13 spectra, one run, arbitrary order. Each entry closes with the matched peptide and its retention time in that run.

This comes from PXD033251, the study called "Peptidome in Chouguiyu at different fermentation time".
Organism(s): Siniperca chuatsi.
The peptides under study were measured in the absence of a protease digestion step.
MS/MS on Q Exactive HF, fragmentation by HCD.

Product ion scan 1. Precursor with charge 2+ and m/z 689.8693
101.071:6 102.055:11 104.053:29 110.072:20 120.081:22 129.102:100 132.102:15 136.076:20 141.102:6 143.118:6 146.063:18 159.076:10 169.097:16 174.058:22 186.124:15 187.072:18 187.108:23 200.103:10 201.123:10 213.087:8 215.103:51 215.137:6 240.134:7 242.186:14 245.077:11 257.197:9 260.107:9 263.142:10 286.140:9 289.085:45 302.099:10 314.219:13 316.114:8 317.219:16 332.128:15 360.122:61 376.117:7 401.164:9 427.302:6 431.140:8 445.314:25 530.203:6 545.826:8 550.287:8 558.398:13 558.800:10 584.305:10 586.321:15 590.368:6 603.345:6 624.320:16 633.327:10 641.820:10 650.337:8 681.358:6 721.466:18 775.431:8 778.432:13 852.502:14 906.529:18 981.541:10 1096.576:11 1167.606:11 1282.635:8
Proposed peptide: [+42.0106]-MDAIKKKMQML (confidence 0.99)
Peaks accounted for:
101.071 6 imm Q
102.055 11 unknown
104.053 29 imm M
110.072 20 unknown
120.081 22 unknown
129.102 100 unknown
132.102 15 y1
136.076 20 unknown
141.102 6 unknown
143.118 6 unknown
146.063 18 a1
159.076 10 unknown
169.097 16 unknown
174.058 22 b1
186.124 15 unknown
187.072 18 unknown
187.108 23 unknown
200.103 10 unknown
201.123 10 unknown
213.087 8 unknown
215.103 51 unknown
215.137 6 unknown
240.134 7 unknown
242.186 14 unknown
245.077 11 unknown
257.197 9 unknown
260.107 9 unknown
263.142 10 y2
286.140 9 unknown
289.085 45 b2
302.099 10 unknown
314.219 13 unknown
316.114 8 unknown
317.219 16 unknown
332.128 15 a3
360.122 61 b3
376.117 7 unknown
401.164 9 unknown
427.302 6 unknown
431.140 8 unknown
445.314 25 unknown
530.203 6 unknown
545.826 8 y9++
550.287 8 b9-NH3++
558.398 13 unknown
558.800 10 b9++
584.305 10 unknown
586.321 15 unknown
590.368 6 unknown
603.345 6 y10++
624.320 16 b10++
633.327 10 unknown
641.820 10 unknown
650.337 8 y5
681.358 6 p-NH3++
721.466 18 unknown
775.431 8 unknown
778.432 13 y6
852.502 14 unknown
906.529 18 y7
981.541 10 unknown
1096.576 11 unknown
1167.606 11 unknown
1282.635 8 unknown
Recorded at 53.7 min

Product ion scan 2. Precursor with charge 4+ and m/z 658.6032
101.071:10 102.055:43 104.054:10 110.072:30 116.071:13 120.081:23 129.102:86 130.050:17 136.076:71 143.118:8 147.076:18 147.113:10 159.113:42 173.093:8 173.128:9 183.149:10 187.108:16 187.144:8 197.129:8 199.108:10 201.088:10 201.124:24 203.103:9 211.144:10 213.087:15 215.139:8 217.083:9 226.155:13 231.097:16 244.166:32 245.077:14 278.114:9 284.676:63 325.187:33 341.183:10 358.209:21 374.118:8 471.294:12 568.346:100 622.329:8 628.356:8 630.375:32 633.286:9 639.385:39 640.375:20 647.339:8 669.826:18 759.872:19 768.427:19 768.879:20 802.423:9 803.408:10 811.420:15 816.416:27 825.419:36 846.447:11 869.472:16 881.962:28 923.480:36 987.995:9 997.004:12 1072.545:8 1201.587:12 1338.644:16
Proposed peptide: YNELRVAPEEHPTLLTEAPLNPK (confidence 0.99)
Peaks accounted for:
101.071 10 unknown
102.055 43 imm E
104.054 10 unknown
110.072 30 imm H
116.071 13 unknown
120.081 23 unknown
129.102 86 y1-H2O
130.050 17 unknown
136.076 71 imm Y
143.118 8 unknown
147.076 18 unknown
147.113 10 y1
159.113 42 unknown
173.093 8 int. EA-CO
173.128 9 unknown
183.149 10 int. PL-CO
187.108 16 unknown
187.144 8 int. TL-CO
197.129 8 int. TL-H2O
199.108 10 int. PT
201.088 10 int. EA
201.124 24 unknown
203.103 9 int. TE-CO
211.144 10 int. PL
213.087 15 int. TE-H2O
215.139 8 int. TL
217.083 9 unknown
226.155 13 y2-H2O
231.097 16 int. TE
244.166 32 y2
245.077 14 unknown
278.114 9 b2
284.676 63 y5++
325.187 33 int. PLN
341.183 10 y3-NH3
358.209 21 y3
374.118 8 unknown
471.294 12 y4
568.346 100 y5
622.329 8 unknown
628.356 8 unknown
630.375 32 unknown
633.286 9 unknown
639.385 39 y6
640.375 20 unknown
647.339 8 unknown
669.826 18 b11++
759.872 19 b13-H2O++
768.427 19 y7
768.879 20 b13++
802.423 9 unknown
803.408 10 unknown
811.420 15 unknown
816.416 27 b14-H2O++
825.419 36 b14++
846.447 11 b7
869.472 16 y8
881.962 28 b15++
923.480 36 b16-H2O++
987.995 9 b17-H2O++
997.004 12 b17++
1072.545 8 b9
1201.587 12 b10
1338.644 16 b11
Recorded at 44.7 min

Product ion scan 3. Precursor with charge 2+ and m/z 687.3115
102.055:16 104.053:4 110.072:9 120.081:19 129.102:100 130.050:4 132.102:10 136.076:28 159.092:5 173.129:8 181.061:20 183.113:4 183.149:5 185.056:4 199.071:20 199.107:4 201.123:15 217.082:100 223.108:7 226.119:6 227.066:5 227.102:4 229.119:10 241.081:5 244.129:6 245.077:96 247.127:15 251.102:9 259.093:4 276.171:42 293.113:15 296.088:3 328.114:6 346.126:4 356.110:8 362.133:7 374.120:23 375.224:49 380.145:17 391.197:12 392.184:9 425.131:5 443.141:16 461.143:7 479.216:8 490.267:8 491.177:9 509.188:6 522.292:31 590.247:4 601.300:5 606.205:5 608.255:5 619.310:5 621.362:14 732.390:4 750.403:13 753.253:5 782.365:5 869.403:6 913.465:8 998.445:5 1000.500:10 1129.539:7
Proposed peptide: DEESYEVFKDL (confidence 0.99)
Peaks accounted for:
102.055 16 imm E
104.053 4 unknown
110.072 9 unknown
120.081 19 imm F
129.102 100 unknown
130.050 4 unknown
132.102 10 y1
136.076 28 imm Y
159.092 5 unknown
173.129 8 unknown
181.061 20 unknown
183.113 4 unknown
183.149 5 unknown
185.056 4 unknown
199.071 20 unknown
199.107 4 unknown
201.123 15 unknown
217.082 100 a2
223.108 7 int. SY-CO
226.119 6 unknown
227.066 5 b2-H2O
227.102 4 unknown
229.119 10 y2-H2O
241.081 5 int. EE-H2O
244.129 6 int. KD
245.077 96 b2
247.127 15 y2
251.102 9 int. SY
259.093 4 int. EE
276.171 42 int. FK
293.113 15 int. YE
296.088 3 unknown
328.114 6 unknown
346.126 4 a3
356.110 8 b3-H2O
362.133 7 int. ESY-H2O
374.120 23 b3
375.224 49 y3
380.145 17 int. ESY
391.197 12 int. FKD
392.184 9 int. YEV
425.131 5 unknown
443.141 16 b4-H2O
461.143 7 unknown
479.216 8 int. SYEV
490.267 8 int. VFKD
491.177 9 unknown
509.188 6 int. EESY
522.292 31 y4
590.247 4 unknown
601.300 5 unknown
606.205 5 b5-H2O
608.255 5 unknown
619.310 5 unknown
621.362 14 y5
732.390 4 y6-H2O
750.403 13 y6
753.253 5 b6
782.365 5 unknown
869.403 6 unknown
913.465 8 y7
998.445 5 unknown
1000.500 10 y8
1129.539 7 y9
Recorded at 63.0 min

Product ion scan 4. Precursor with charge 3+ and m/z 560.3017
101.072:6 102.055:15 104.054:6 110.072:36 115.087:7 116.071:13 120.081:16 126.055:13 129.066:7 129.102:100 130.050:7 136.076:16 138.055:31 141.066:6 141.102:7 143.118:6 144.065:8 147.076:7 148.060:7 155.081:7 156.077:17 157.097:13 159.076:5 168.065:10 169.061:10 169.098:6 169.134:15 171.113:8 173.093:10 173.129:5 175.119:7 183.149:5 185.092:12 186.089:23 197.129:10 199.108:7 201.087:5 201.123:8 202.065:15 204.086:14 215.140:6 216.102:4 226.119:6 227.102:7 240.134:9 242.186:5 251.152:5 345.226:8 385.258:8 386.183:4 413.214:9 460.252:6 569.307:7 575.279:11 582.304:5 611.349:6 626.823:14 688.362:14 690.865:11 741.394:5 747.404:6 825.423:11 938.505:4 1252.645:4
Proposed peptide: GQLKDAQLHLDDAVR (confidence 0.99)
Peaks accounted for:
101.072 6 imm Q
102.055 15 unknown
104.054 6 unknown
110.072 36 imm H
115.087 7 unknown
116.071 13 unknown
120.081 16 unknown
126.055 13 unknown
129.066 7 unknown
129.102 100 unknown
130.050 7 unknown
136.076 16 unknown
138.055 31 unknown
141.066 6 unknown
141.102 7 unknown
143.118 6 unknown
144.065 8 unknown
147.076 7 unknown
148.060 7 unknown
155.081 7 unknown
156.077 17 unknown
157.097 13 unknown
159.076 5 unknown
168.065 10 unknown
169.061 10 b2-NH3
169.098 6 unknown
169.134 15 unknown
171.113 8 unknown
173.093 10 unknown
173.129 5 unknown
175.119 7 y1
183.149 5 unknown
185.092 12 unknown
186.089 23 b2
197.129 10 unknown
199.108 7 unknown
201.087 5 unknown
201.123 8 unknown
202.065 15 unknown
204.086 14 unknown
215.140 6 unknown
216.102 4 unknown
226.119 6 unknown
227.102 7 unknown
240.134 9 unknown
242.186 5 unknown
251.152 5 unknown
345.226 8 y3
385.258 8 unknown
386.183 4 unknown
413.214 9 y7++
460.252 6 y4
569.307 7 y10++
575.279 11 y5
582.304 5 unknown
611.349 6 unknown
626.823 14 y11++
688.362 14 y6
690.865 11 y12++
741.394 5 b7
747.404 6 y13++
825.423 11 y7
938.505 4 y8
1252.645 4 y11
Recorded at 30.7 min

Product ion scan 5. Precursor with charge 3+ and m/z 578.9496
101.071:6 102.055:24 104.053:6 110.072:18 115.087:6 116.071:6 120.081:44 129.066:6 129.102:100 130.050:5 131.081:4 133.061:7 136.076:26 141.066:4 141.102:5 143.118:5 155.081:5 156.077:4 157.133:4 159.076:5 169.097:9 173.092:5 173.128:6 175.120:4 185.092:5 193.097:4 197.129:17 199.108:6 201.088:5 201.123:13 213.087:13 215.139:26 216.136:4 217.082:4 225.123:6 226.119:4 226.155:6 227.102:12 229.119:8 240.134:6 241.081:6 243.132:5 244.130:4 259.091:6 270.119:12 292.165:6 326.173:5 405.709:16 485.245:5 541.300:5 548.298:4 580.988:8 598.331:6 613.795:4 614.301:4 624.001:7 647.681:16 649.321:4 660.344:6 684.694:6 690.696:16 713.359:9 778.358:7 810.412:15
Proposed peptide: YKVEEEFPDLSKHN (confidence 0.99)
Peaks accounted for:
101.071 6 unknown
102.055 24 imm E
104.053 6 unknown
110.072 18 imm H
115.087 6 unknown
116.071 6 unknown
120.081 44 imm F
129.066 6 unknown
129.102 100 unknown
130.050 5 unknown
131.081 4 unknown
133.061 7 y1
136.076 26 imm Y
141.066 4 unknown
141.102 5 unknown
143.118 5 unknown
155.081 5 unknown
156.077 4 unknown
157.133 4 unknown
159.076 5 unknown
169.097 9 unknown
173.092 5 unknown
173.128 6 unknown
175.120 4 unknown
185.092 5 unknown
193.097 4 unknown
197.129 17 unknown
199.108 6 unknown
201.088 5 unknown
201.123 13 unknown
213.087 13 unknown
215.139 26 unknown
216.136 4 unknown
217.082 4 unknown
225.123 6 unknown
226.119 4 unknown
226.155 6 unknown
227.102 12 unknown
229.119 8 unknown
240.134 6 unknown
241.081 6 unknown
243.132 5 unknown
244.130 4 unknown
259.091 6 unknown
270.119 12 y2
292.165 6 b2
326.173 5 int. PDL
405.709 16 y7++
485.245 5 y4
541.300 5 int. PDLSK
548.298 4 unknown
580.988 8 unknown
598.331 6 y5
613.795 4 unknown
614.301 4 unknown
624.001 7 unknown
647.681 16 unknown
649.321 4 b5
660.344 6 unknown
684.694 6 unknown
690.696 16 unknown
713.359 9 y6
778.358 7 b6
810.412 15 y7
Recorded at 36.1 min

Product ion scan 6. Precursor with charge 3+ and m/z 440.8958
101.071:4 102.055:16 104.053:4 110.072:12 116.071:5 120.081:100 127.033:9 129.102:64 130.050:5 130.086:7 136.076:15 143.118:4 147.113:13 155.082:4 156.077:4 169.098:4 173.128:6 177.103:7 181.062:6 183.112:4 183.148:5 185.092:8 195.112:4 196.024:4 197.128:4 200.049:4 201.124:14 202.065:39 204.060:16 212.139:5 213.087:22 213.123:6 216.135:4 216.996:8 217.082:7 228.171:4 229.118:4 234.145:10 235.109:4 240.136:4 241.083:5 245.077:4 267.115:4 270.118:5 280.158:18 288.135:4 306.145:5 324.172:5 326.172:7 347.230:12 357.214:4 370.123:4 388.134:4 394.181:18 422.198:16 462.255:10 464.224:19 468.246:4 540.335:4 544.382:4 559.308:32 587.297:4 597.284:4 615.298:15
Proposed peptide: KVEEEFPDLSK (confidence 0.99)
Peaks accounted for:
101.071 4 unknown
102.055 16 imm E
104.053 4 unknown
110.072 12 unknown
116.071 5 unknown
120.081 100 imm F
127.033 9 unknown
129.102 64 y1-H2O
130.050 5 unknown
130.086 7 y1-NH3
136.076 15 unknown
143.118 4 unknown
147.113 13 y1
155.082 4 unknown
156.077 4 unknown
169.098 4 unknown
173.128 6 unknown
177.103 7 unknown
181.062 6 unknown
183.112 4 unknown
183.148 5 unknown
185.092 8 unknown
195.112 4 unknown
196.024 4 unknown
197.128 4 unknown
200.049 4 unknown
201.124 14 unknown
202.065 39 unknown
204.060 16 unknown
212.139 5 unknown
213.087 22 unknown
213.123 6 unknown
216.135 4 y2-H2O
216.996 8 unknown
217.082 7 unknown
228.171 4 b2
229.118 4 unknown
234.145 10 y2
235.109 4 unknown
240.136 4 unknown
241.083 5 unknown
245.077 4 unknown
267.115 4 unknown
270.118 5 unknown
280.158 18 y5++
288.135 4 unknown
306.145 5 unknown
324.172 5 unknown
326.172 7 int. PDL
347.230 12 y3
357.214 4 b3
370.123 4 int. EEE-H2O
388.134 4 int. EEE
394.181 18 unknown
422.198 16 unknown
462.255 10 y4
464.224 19 unknown
468.246 4 b4-H2O
540.335 4 unknown
544.382 4 unknown
559.308 32 y5
587.297 4 unknown
597.284 4 b5-H2O
615.298 15 b5
Recorded at 31.8 min

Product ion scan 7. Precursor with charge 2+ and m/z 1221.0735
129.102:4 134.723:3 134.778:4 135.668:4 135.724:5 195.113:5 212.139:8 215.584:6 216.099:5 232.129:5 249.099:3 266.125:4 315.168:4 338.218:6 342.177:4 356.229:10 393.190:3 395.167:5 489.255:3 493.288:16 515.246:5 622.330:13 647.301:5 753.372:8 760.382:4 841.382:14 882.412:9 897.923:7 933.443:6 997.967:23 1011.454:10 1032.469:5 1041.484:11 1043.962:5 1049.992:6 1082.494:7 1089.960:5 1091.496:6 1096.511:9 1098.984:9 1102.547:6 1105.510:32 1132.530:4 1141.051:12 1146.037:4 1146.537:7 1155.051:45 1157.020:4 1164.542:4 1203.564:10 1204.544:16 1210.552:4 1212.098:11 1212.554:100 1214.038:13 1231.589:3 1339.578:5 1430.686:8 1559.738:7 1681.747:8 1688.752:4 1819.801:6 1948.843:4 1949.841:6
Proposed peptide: KVQHEMEEAQERADIAESQVN (confidence 0.99)
Peaks accounted for:
129.102 4 unknown
134.723 3 unknown
134.778 4 unknown
135.668 4 unknown
135.724 5 unknown
195.113 5 unknown
212.139 8 unknown
215.584 6 unknown
216.099 5 int. SQ
232.129 5 y2
249.099 3 unknown
266.125 4 int. QH
315.168 4 int. SQV
338.218 6 b3-H2O
342.177 4 y3-H2O
356.229 10 b3
393.190 3 unknown
395.167 5 int. QHE
489.255 3 unknown
493.288 16 b4
515.246 5 unknown
622.330 13 b5
647.301 5 y6
753.372 8 b6
760.382 4 y7
841.382 14 b14++
882.412 9 b7
897.923 7 b15++
933.443 6 b16++
997.967 23 b17++
1011.454 10 b8
1032.469 5 b18-H2O++
1041.484 11 b18++
1043.962 5 unknown
1049.992 6 unknown
1082.494 7 b9
1089.960 5 unknown
1091.496 6 unknown
1096.511 9 b19-H2O++
1098.984 9 y19-NH3++
1102.547 6 y10
1105.510 32 b19++
1132.530 4 unknown
1141.051 12 unknown
1146.037 4 b20-H2O++
1146.537 7 b20-NH3++
1155.051 45 b20++
1157.020 4 y20++
1164.542 4 unknown
1203.564 10 unknown
1204.544 16 unknown
1210.552 4 b10
1212.098 11 unknown
1212.554 100 p-NH3++
1214.038 13 unknown
1231.589 3 y11
1339.578 5 b11
1430.686 8 y13
1559.738 7 y14
1681.747 8 b14
1688.752 4 unknown
1819.801 6 y16
1948.843 4 y17
1949.841 6 y17 13C
Recorded at 33.2 min

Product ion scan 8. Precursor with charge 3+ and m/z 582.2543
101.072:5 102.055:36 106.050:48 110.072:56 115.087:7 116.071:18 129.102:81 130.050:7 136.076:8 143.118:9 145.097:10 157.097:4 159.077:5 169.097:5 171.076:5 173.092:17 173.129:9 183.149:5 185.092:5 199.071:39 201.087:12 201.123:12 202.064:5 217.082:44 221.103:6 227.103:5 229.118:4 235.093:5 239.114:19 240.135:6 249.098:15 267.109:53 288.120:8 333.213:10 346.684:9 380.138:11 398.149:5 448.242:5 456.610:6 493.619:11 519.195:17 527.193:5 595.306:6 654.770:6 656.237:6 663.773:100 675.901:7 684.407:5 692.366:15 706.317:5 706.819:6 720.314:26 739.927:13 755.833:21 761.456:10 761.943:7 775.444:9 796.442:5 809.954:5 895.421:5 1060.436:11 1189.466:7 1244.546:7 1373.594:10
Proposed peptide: HEMEEAQERADIAES (confidence 0.98)
Peaks accounted for:
101.072 5 imm Q
102.055 36 imm E
106.050 48 y1
110.072 56 imm H
115.087 7 unknown
116.071 18 unknown
129.102 81 unknown
130.050 7 unknown
136.076 8 unknown
143.118 9 unknown
145.097 10 unknown
157.097 4 unknown
159.077 5 unknown
169.097 5 unknown
171.076 5 unknown
173.092 17 int. EA-CO
173.129 9 unknown
183.149 5 unknown
185.092 5 unknown
199.071 39 unknown
201.087 12 int. EA
201.123 12 int. DI-CO
202.064 5 unknown
217.082 44 y2-H2O
221.103 6 unknown
227.103 5 unknown
229.118 4 int. DI
235.093 5 y2
239.114 19 a2
240.135 6 unknown
249.098 15 b2-H2O
267.109 53 b2
288.120 8 y3-H2O
333.213 10 unknown
346.684 9 unknown
380.138 11 b3-H2O
398.149 5 b3
448.242 5 unknown
456.610 6 unknown
493.619 11 unknown
519.195 17 unknown
527.193 5 b4
595.306 6 unknown
654.770 6 b11-H2O++
656.237 6 b5
663.773 100 b11++
675.901 7 unknown
684.407 5 unknown
692.366 15 unknown
706.317 5 unknown
706.819 6 unknown
720.314 26 b12++
739.927 13 unknown
755.833 21 b13++
761.456 10 unknown
761.943 7 unknown
775.444 9 unknown
796.442 5 unknown
809.954 5 unknown
895.421 5 unknown
1060.436 11 unknown
1189.466 7 unknown
1244.546 7 unknown
1373.594 10 unknown
Recorded at 22.7 min

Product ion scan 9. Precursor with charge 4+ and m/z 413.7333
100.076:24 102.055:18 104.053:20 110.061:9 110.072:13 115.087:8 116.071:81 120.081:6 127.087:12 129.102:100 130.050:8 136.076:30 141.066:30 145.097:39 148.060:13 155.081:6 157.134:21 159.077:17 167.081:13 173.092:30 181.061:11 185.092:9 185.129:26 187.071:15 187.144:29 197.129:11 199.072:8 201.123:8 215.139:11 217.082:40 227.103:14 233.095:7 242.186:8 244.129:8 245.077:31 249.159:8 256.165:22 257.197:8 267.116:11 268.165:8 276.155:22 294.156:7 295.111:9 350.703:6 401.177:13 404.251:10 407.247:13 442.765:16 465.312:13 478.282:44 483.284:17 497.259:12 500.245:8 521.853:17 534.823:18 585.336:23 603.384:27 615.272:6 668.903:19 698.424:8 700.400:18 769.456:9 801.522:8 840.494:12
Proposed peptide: ADEMYLKGKLVKKE (confidence 0.99)
Peaks accounted for:
100.076 24 unknown
102.055 18 imm E
104.053 20 imm M
110.061 9 unknown
110.072 13 unknown
115.087 8 unknown
116.071 81 unknown
120.081 6 unknown
127.087 12 unknown
129.102 100 unknown
130.050 8 y1-H2O
136.076 30 imm Y
141.066 30 unknown
145.097 39 unknown
148.060 13 y1
155.081 6 unknown
157.134 21 unknown
159.077 17 a2
167.081 13 unknown
173.092 30 unknown
181.061 11 unknown
185.092 9 unknown
185.129 26 unknown
187.071 15 b2
187.144 29 unknown
197.129 11 unknown
199.072 8 unknown
201.123 8 unknown
215.139 11 unknown
217.082 40 unknown
227.103 14 unknown
233.095 7 unknown
242.186 8 unknown
244.129 8 unknown
245.077 31 unknown
249.159 8 unknown
256.165 22 unknown
257.197 8 unknown
267.116 11 unknown
268.165 8 unknown
276.155 22 y2
294.156 7 unknown
295.111 9 unknown
350.703 6 unknown
401.177 13 unknown
404.251 10 y3
407.247 13 unknown
442.765 16 unknown
465.312 13 y8++
478.282 44 unknown
483.284 17 unknown
497.259 12 unknown
500.245 8 unknown
521.853 17 y9++
534.823 18 unknown
585.336 23 unknown
603.384 27 y10++
615.272 6 unknown
668.903 19 y11++
698.424 8 unknown
700.400 18 unknown
769.456 9 unknown
801.522 8 y7
840.494 12 unknown
Recorded at 18.4 min

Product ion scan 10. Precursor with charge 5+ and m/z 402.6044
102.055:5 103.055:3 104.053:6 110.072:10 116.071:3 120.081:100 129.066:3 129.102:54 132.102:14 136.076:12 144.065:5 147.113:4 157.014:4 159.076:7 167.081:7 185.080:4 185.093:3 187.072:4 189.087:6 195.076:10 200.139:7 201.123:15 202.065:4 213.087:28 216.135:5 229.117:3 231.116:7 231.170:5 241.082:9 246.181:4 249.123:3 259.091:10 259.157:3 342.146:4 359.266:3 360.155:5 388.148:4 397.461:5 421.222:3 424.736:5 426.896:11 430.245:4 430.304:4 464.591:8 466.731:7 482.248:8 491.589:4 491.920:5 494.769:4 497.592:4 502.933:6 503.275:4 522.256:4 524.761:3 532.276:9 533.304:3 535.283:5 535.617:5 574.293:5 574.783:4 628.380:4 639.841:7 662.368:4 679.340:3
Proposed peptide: EEFPDLSKHNNHMAKVL (confidence 0.99)
Peaks accounted for:
102.055 5 a1
103.055 3 unknown
104.053 6 imm M
110.072 10 imm H
116.071 3 unknown
120.081 100 imm F
129.066 3 unknown
129.102 54 unknown
132.102 14 y1
136.076 12 unknown
144.065 5 unknown
147.113 4 unknown
157.014 4 unknown
159.076 7 unknown
167.081 7 unknown
185.080 4 unknown
185.093 3 int. PD-CO
187.072 4 unknown
189.087 6 unknown
195.076 10 unknown
200.139 7 int. AK
201.123 15 int. LS
202.065 4 unknown
213.087 28 int. PD
216.135 5 int. SK
229.117 3 int. DL
231.116 7 unknown
231.170 5 y2
241.082 9 b2-H2O
246.181 4 unknown
249.123 3 unknown
259.091 10 b2
259.157 3 unknown
342.146 4 unknown
359.266 3 y3
360.155 5 int. FPD
388.148 4 b3-H2O
397.461 5 unknown
421.222 3 unknown
424.736 5 unknown
426.896 11 y11+++
430.245 4 unknown
430.304 4 y4
464.591 8 y12+++
466.731 7 unknown
482.248 8 unknown
491.589 4 unknown
491.920 5 unknown
494.769 4 unknown
497.592 4 unknown
502.933 6 y13+++
503.275 4 unknown
522.256 4 unknown
524.761 3 unknown
532.276 9 y9++
533.304 3 unknown
535.283 5 y14+++
535.617 5 y14+++ 13C
574.293 5 unknown
574.783 4 unknown
628.380 4 unknown
639.841 7 y11++
662.368 4 unknown
679.340 3 unknown
Recorded at 35.2 min

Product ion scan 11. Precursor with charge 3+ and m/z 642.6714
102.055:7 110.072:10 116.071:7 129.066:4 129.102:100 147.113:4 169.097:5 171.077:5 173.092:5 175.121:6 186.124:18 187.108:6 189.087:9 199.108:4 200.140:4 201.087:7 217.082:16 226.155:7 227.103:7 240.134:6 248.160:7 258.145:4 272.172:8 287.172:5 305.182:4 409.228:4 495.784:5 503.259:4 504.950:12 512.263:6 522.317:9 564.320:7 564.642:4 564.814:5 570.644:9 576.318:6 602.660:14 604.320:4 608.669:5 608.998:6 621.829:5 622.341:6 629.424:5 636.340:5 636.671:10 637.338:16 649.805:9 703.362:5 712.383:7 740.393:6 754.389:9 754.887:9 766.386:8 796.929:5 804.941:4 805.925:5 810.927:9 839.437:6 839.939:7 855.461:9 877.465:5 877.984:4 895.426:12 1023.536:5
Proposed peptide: TDTGKTVTVKEEDIHPR (confidence 0.99)
Peaks accounted for:
102.055 7 imm E
110.072 10 imm H
116.071 7 unknown
129.066 4 unknown
129.102 100 unknown
147.113 4 unknown
169.097 5 unknown
171.077 5 unknown
173.092 5 unknown
175.121 6 y1
186.124 18 unknown
187.108 6 unknown
189.087 9 a2
199.108 4 unknown
200.140 4 unknown
201.087 7 unknown
217.082 16 b2
226.155 7 unknown
227.103 7 unknown
240.134 6 unknown
248.160 7 unknown
258.145 4 unknown
272.172 8 y2
287.172 5 int. TGK
305.182 4 unknown
409.228 4 y3
495.784 5 unknown
503.259 4 y8-H2O++
504.950 12 unknown
512.263 6 y8++
522.317 9 y4
564.320 7 unknown
564.642 4 unknown
564.814 5 unknown
570.644 9 y15+++
576.318 6 unknown
602.660 14 unknown
604.320 4 unknown
608.669 5 unknown
608.998 6 unknown
621.829 5 unknown
622.341 6 unknown
629.424 5 unknown
636.340 5 b12-H2O++
636.671 10 p-H2O+++
637.338 16 y5
649.805 9 unknown
703.362 5 b7
712.383 7 y12++
740.393 6 unknown
754.389 9 unknown
754.887 9 unknown
766.386 8 y6
796.929 5 unknown
804.941 4 y14++
805.925 5 unknown
810.927 9 unknown
839.437 6 unknown
839.939 7 unknown
855.461 9 y15++
877.465 5 unknown
877.984 4 unknown
895.426 12 y7
1023.536 5 y8
Recorded at 15.7 min

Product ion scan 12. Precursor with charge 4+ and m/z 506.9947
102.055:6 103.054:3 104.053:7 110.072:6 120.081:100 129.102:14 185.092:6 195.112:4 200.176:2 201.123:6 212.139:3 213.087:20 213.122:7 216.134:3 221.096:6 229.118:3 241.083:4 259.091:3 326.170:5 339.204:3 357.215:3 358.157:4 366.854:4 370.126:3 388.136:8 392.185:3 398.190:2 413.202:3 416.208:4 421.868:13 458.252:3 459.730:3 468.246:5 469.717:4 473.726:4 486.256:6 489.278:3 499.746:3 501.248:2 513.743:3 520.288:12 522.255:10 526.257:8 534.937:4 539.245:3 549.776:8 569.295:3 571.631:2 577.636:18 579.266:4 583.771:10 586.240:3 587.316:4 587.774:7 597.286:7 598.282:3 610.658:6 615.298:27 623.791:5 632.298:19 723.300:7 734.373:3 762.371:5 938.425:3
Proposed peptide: KVEEEFPDLSKHNNHMA (confidence 0.99)
Peaks accounted for:
102.055 6 imm E
103.054 3 unknown
104.053 7 imm M
110.072 6 imm H
120.081 100 imm F
129.102 14 unknown
185.092 6 int. PD-CO
195.112 4 unknown
200.176 2 a2
201.123 6 int. LS
212.139 3 unknown
213.087 20 int. PD
213.122 7 unknown
216.134 3 int. SK
221.096 6 y2
229.118 3 int. VE
241.083 4 int. EE-H2O
259.091 3 int. EE
326.170 5 int. PDL
339.204 3 b3-H2O
357.215 3 b3
358.157 4 y3
366.854 4 unknown
370.126 3 int. EEE-H2O
388.136 8 int. EEE
392.185 3 unknown
398.190 2 unknown
413.202 3 int. PDLS
416.208 4 unknown
421.868 13 y11+++
458.252 3 unknown
459.730 3 unknown
468.246 5 b4-H2O
469.717 4 y8++
473.726 4 unknown
486.256 6 b4
489.278 3 unknown
499.746 3 unknown
501.248 2 unknown
513.743 3 unknown
520.288 12 unknown
522.255 10 unknown
526.257 8 y9++
534.937 4 unknown
539.245 3 unknown
549.776 8 unknown
569.295 3 unknown
571.631 2 unknown
577.636 18 unknown
579.266 4 b10-NH3++
583.771 10 y10++
586.240 3 y5
587.316 4 unknown
587.774 7 unknown
597.286 7 b5-H2O
598.282 3 unknown
610.658 6 unknown
615.298 27 b5
623.791 5 y11-NH3++
632.298 19 y11++
723.300 7 y6
734.373 3 a6
762.371 5 b6
938.425 3 y8
Recorded at 26.5 min

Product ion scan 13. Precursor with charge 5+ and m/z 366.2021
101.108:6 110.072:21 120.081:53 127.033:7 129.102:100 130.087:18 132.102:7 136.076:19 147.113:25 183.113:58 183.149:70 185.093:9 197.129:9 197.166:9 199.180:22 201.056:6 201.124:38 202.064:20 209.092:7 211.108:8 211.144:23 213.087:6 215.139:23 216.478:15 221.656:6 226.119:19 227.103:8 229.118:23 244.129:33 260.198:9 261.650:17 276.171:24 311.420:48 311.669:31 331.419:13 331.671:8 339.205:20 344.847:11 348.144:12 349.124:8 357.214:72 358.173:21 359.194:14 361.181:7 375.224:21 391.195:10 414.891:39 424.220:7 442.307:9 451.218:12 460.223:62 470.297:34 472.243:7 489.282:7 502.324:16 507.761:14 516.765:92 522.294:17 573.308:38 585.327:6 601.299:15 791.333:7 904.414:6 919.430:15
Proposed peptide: KDLLDPIISDRHGGYK (confidence 0.99)
Peaks accounted for:
101.108 6 a1
110.072 21 imm H
120.081 53 unknown
127.033 7 unknown
129.102 100 y1-H2O
130.087 18 y1-NH3
132.102 7 unknown
136.076 19 imm Y
147.113 25 y1
183.113 58 int. IS-H2O
183.149 70 int. PI-CO
185.093 9 int. DP-CO
197.129 9 unknown
197.166 9 unknown
199.180 22 unknown
201.056 6 unknown
201.124 38 int. IS
202.064 20 unknown
209.092 7 unknown
211.108 8 unknown
211.144 23 int. PI
213.087 6 int. DP
215.139 23 unknown
216.478 15 unknown
221.656 6 unknown
226.119 19 b2-H2O
227.103 8 b2-NH3
229.118 23 int. DL
244.129 33 b2
260.198 9 unknown
261.650 17 unknown
276.171 24 unknown
311.420 48 unknown
311.669 31 unknown
331.419 13 unknown
331.671 8 unknown
339.205 20 b3-H2O
344.847 11 y9+++
348.144 12 unknown
349.124 8 unknown
357.214 72 b3
358.173 21 unknown
359.194 14 y6++
361.181 7 unknown
375.224 21 unknown
391.195 10 unknown
414.891 39 y11+++
424.220 7 y4
442.307 9 unknown
451.218 12 y8-H2O++
460.223 62 y8++
470.297 34 b4
472.243 7 unknown
489.282 7 unknown
502.324 16 unknown
507.761 14 y9-H2O++
516.765 92 y9++
522.294 17 unknown
573.308 38 y10++
585.327 6 b5
601.299 15 unknown
791.333 7 unknown
904.414 6 unknown
919.430 15 y8
Recorded at 34.7 min